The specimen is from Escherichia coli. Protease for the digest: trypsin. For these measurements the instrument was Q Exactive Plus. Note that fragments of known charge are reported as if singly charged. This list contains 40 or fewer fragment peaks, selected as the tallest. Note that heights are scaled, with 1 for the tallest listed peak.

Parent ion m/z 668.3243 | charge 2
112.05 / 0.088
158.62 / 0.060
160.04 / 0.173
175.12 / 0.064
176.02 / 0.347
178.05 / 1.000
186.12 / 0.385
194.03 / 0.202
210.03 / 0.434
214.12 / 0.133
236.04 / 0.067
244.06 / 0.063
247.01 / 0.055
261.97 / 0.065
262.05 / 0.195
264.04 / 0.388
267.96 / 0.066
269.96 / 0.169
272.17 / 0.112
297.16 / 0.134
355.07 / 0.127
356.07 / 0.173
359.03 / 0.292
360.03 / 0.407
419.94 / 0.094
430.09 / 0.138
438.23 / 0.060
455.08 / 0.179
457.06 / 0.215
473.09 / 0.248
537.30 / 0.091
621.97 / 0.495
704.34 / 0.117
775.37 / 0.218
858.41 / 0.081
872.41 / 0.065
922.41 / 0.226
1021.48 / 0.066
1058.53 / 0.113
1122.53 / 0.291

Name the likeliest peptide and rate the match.
#1 NVTVM[Oxidation]AMDSVPR	99%

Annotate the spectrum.
175.12 y_1 | 186.12 a_2 | 214.12 b_2 | 272.17 y_2 | 297.16 b_3-H2O | 704.34 y_6 | 775.37 y_7 | 922.41 y_8 | 1021.48 y_9 | 1058.53 y_10-CH4SO | 1122.53 y_10

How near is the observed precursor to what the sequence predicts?
Referenced to the computed m/z of 668.3234, the error is +1.3 ppm.

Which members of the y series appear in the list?
y1, y2, y6, y7, y8, y9 and y10.

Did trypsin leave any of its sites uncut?
No.

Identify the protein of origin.
NAD(P) transhydrogenase subunit alpha (pntA, P07001), residues 109 to 120.